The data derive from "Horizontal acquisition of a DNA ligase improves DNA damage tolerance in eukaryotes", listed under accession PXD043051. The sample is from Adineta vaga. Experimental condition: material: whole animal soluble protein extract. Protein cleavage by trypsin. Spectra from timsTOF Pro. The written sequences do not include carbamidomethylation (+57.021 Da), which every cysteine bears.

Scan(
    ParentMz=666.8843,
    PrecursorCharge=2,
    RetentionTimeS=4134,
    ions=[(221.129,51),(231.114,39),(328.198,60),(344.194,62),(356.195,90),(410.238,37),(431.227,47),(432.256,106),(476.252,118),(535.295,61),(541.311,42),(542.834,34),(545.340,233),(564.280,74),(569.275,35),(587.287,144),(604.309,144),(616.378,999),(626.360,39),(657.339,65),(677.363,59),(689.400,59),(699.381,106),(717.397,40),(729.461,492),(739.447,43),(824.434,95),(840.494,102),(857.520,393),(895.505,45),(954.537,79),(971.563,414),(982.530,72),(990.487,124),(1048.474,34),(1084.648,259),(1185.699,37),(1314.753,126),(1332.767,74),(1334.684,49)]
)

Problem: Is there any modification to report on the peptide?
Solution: No reportable modification.

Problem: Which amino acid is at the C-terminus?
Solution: Arginine, i.e. R.

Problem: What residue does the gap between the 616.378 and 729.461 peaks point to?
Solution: Spacing 113.083 -> leucine or isoleucine (L/I), residue mass 113.084.

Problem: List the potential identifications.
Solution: FTLNQIAISGIR (confidence 99%)

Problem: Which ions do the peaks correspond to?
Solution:
m/z 432.256: y4
m/z 545.340: y5
m/z 616.378: y6
m/z 729.461: y7
m/z 857.520: y8
m/z 971.563: y9
m/z 1084.648: y10
m/z 1185.699: y11
m/z 476.252: b4
m/z 604.309: b5
m/z 717.397: b6
m/z 328.198: y3-NH3
m/z 840.494: y8-NH3
m/z 954.537: y9-NH3
m/z 231.114: b2-H2O
m/z 344.194: b3-H2O
m/z 587.287: b5-NH3
m/z 699.381: b6-H2O
m/z 221.129: a2
m/z 689.400: a6
m/z 1332.767: precursor
m/z 356.195: int LNQ

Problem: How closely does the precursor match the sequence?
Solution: Calculated m/z 666.8853 implies an error of -1.6 ppm.

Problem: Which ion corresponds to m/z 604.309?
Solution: m/z 604.309 is due to b5, that is, the first 5 residues (FTLNQ), charge 1+.

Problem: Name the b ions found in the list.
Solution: b4, b5 and b6.

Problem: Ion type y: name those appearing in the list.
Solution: y4, y5, y6, y7, y8, y9, y10 and y11.